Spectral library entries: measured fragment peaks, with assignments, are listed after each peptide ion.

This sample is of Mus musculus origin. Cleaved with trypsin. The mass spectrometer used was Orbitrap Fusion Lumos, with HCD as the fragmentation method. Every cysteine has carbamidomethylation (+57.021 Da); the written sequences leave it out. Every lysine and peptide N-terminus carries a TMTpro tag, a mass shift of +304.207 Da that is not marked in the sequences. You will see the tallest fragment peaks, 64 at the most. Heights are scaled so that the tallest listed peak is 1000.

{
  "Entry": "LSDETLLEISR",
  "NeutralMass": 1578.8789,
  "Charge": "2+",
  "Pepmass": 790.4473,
  "mz": [102.055, 120.081, 158.092, 159.091, 175.119, 178.262, 230.170, 232.177, 245.124, 262.151, 305.215, 323.226, 358.209, 375.235, 390.304, 416.721, 418.299, 425.729, 434.257, 451.321, 473.265, 482.272, 504.277, 505.292, 505.331, 617.361, 620.359, 634.338, 721.406, 730.442, 732.421, 749.403, 753.355, 763.376, 781.442, 831.492, 832.436, 845.505, 850.452, 892.425, 942.528, 945.523, 960.537, 963.530, 1039.493, 1075.563, 1076.619, 1149.523, 1162.598, 1205.659, 1275.687, 1332.700, 1350.724, 1401.743, 1402.740, 1404.754, 1405.745, 1407.750, 1419.751, 1422.762, 1423.765, 1425.769, 1448.744, 1451.748],
  "RelativeIntensity": [50, 107, 61, 108, 297, 493, 245, 69, 104, 92, 207, 84, 50, 348, 183, 82, 330, 54, 94, 85, 155, 58, 74, 60, 66, 51, 292, 99, 50, 90, 77, 110, 87, 83, 264, 378, 115, 79, 318, 104, 60, 63, 805, 355, 55, 135, 138, 59, 532, 254, 124, 65, 267, 62, 130, 147, 163, 206, 873, 928, 995, 1000, 83, 64],
  "annotation": ["immonium E", "", "y1-NH3", "", "y1", "", "", "", "y2-NH3", "y2", "intact tag", "", "y3-NH3", "y3", "a1", "", "b1", "", "", "", "", "", "y4", "", "b2", "y5", "b3", "", "a4", "y6", "", "b4", "", "", "prec-H2O^2", "y7", "b5-H2O", "", "b5", "", "y8-H2O", "b6-H2O", "y8", "b6", "", "y9", "b7", "", "y10", "b8", "", "", "", "", "", "", "", "", "", "", "", "", "", ""]
}
Reliability: 99%

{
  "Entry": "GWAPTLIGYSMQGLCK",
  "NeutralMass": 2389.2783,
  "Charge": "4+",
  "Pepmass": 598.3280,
  "mz": [101.071, 104.053, 110.072, 120.081, 136.076, 171.113, 178.260, 179.093, 181.097, 186.088, 191.085, 199.108, 219.080, 230.171, 232.177, 265.101, 290.114, 293.096, 305.215, 306.180, 308.125, 322.242, 323.226, 362.237, 364.133, 364.724, 388.289, 396.722, 400.225, 409.231, 425.233, 433.156, 442.770, 443.758, 446.257, 451.321, 456.768, 475.758, 508.343, 513.310, 518.845, 520.321, 534.360, 541.821, 548.316, 550.826, 566.827, 584.863, 591.376, 611.352, 619.354, 655.378, 692.888, 724.436, 742.422, 781.458, 798.966, 799.445, 817.455, 892.494, 909.516, 912.528, 930.539, 1100.644],
  "RelativeIntensity": [47, 71, 196, 52, 109, 70, 122, 58, 145, 57, 48, 51, 48, 133, 50, 125, 71, 112, 122, 219, 110, 444, 76, 78, 58, 43, 64, 56, 114, 56, 43, 66, 142, 53, 58, 570, 226, 62, 97, 56, 64, 85, 80, 69, 286, 44, 231, 108, 91, 988, 1000, 56, 266, 102, 124, 366, 74, 331, 293, 76, 61, 74, 230, 52],
  "annotation": ["immonium Q", "immonium M", "", "", "immonium Y", "int IG", "", "", "int PT-H2O", "int QG", "int SM-CO", "int PT", "int SM", "", "", "", "int GYS-H2O", "", "intact tag", "y2^2", "int GYS", "", "", "b1", "", "", "", "", "", "", "", "", "", "", "", "y1", "", "", "", "", "", "a2", "", "", "b2", "", "", "", "", "y2", "b3", "", "", "y3", "", "y4", "", "b5-H2O", "b5", "y5-NH3", "y5", "b6-H2O", "b6", "b8"]
}
Reliability: 99%

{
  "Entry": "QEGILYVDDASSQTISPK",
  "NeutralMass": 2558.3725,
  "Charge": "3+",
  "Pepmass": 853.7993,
  "mz": [101.070, 136.076, 178.255, 178.265, 210.025, 212.103, 213.087, 216.098, 230.113, 230.170, 231.060, 235.143, 256.092, 263.138, 267.108, 274.689, 277.155, 282.108, 299.135, 300.119, 302.098, 302.171, 305.215, 317.145, 330.129, 352.717, 366.714, 371.120, 378.166, 386.168, 388.288, 404.179, 423.256, 433.273, 451.320, 493.192, 504.788, 547.371, 548.373, 554.321, 562.315, 606.273, 617.393, 619.338, 635.405, 696.444, 704.429, 731.422, 732.422, 732.497, 748.490, 817.513, 845.506, 849.539, 980.572, 1008.570, 1064.630, 1107.639, 1222.670, 1337.691, 1408.722, 1477.743, 1495.761, 1496.771],
  "RelativeIntensity": [35, 296, 94, 139, 32, 96, 33, 56, 27, 93, 41, 43, 27, 47, 28, 46, 23, 30, 105, 27, 45, 27, 68, 49, 62, 26, 61, 40, 53, 62, 60, 25, 195, 93, 371, 106, 150, 44, 1000, 55, 95, 24, 71, 181, 743, 28, 123, 45, 665, 27, 206, 43, 875, 113, 38, 412, 33, 177, 95, 85, 84, 38, 31, 42],
  "annotation": ["immonium Q", "immonium Y", "", "", "", "int QT-H2O", "", "int SQ", "int QT", "", "int DD", "int YV-CO", "", "int YV", "", "y2^2", "int LY", "", "int SQT-H2O", "", "int DDA", "int TIS", "intact tag", "int SQT", "int VDD", "", "", "", "int YVD", "", "", "int SSQT", "", "b1", "y1", "int YVDD", "", "", "y2", "", "b2", "", "y3-H2O", "b3", "y3", "", "a4", "", "b4", "", "y4", "a5", "b5", "y5", "a6", "b6", "y7", "b7", "b8", "b9", "b10", "b11-H2O", "b11", "b11 M+1"]
}
Reliability: 99%